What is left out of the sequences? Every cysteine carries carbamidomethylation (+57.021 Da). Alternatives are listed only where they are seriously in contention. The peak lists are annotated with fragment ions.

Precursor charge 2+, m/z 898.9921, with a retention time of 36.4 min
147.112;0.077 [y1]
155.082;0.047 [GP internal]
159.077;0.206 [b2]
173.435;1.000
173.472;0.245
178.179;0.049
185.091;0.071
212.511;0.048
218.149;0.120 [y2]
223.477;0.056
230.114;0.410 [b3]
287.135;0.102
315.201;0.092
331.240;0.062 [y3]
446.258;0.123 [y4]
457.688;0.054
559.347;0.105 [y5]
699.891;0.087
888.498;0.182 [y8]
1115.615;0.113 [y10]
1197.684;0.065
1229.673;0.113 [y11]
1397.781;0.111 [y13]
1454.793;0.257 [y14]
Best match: TGAIGPANNLDTLLDLAK - confident
PTMs: none; Formula: C78H133N21O27; Theoretical neutral mass: 1795.9680 Da; Precursor error: +0.9 ppm; Bonds covered: 12 of 17; From protein: Glycosyltransferase, group 1 family protein (HMPREF0397_1952, D5RFG7); Species: Fusobacterium nucleatum; Measured neutral mass: 1795.970 Da; Specificity: one end was not made by the enzyme; Order not fixed by the main ion series: T1-G2, P6-A7, N9-L10, D11-L13

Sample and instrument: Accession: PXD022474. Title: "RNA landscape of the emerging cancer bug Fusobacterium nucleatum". The sample is from Fusobacterium nucleatum subsp. nucleatum ATCC 23726. Sample details: strain: ATCC 23726. The digesting enzyme was trypsin. The mass spectrometer used was Orbitrap Fusion, with HCD as the fragmentation method.